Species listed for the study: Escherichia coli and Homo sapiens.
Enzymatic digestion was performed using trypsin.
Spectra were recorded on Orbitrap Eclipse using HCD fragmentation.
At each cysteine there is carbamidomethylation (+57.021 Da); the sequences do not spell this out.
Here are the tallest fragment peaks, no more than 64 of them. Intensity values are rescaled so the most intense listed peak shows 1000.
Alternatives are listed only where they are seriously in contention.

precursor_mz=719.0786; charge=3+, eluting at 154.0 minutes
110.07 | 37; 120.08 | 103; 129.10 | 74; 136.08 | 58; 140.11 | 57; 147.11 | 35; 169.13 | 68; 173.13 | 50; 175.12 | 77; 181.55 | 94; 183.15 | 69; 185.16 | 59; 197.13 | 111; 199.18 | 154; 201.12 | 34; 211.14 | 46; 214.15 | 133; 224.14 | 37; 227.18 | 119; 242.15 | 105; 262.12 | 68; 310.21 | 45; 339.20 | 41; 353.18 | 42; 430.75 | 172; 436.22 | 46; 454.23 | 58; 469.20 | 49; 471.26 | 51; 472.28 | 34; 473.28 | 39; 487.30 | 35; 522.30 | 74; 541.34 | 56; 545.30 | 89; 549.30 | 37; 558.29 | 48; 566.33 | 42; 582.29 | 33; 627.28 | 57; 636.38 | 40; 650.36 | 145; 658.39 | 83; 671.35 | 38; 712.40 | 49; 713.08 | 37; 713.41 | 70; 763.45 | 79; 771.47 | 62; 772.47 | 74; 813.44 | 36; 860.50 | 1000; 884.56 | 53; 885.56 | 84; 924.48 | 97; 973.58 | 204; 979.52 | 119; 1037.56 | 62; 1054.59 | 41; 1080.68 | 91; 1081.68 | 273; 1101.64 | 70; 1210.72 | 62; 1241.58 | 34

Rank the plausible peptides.
#1 QLQTLKDNLQLPLQFLSR (prob. 0.99)

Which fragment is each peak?
860.50 y7; 973.58 y8; 430.75 y7++; 650.36 y5; 214.15 a2; 242.15 b2; 120.08 immonium F; 924.48 b8-NH3; 763.45 y6; 175.12 y1; 522.30 y4; 1101.64 y9; 713.41 p-NH3+++; 183.15 internal LP-CO; 1037.56 b9-NH3; 454.23 b4-NH3; 471.26 b4; 173.13 internal LS-CO; 211.14 internal LP; 353.18 b3-NH3; 566.33 b5-H2O; 339.20 internal QLP; 1054.59 b9; 224.14 b2-H2O; 713.08 p-H2O+++; 487.30 y8++; 201.12 internal LS

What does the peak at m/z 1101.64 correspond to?
The peak at m/z 1101.64 comes from y9, that is, the last 9 residues (QLPLQFLSR), charge 1+.

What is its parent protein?
NPC intracellular cholesterol transporter 1 (NPC1, O15118, Homo sapiens), residues 79 to 96.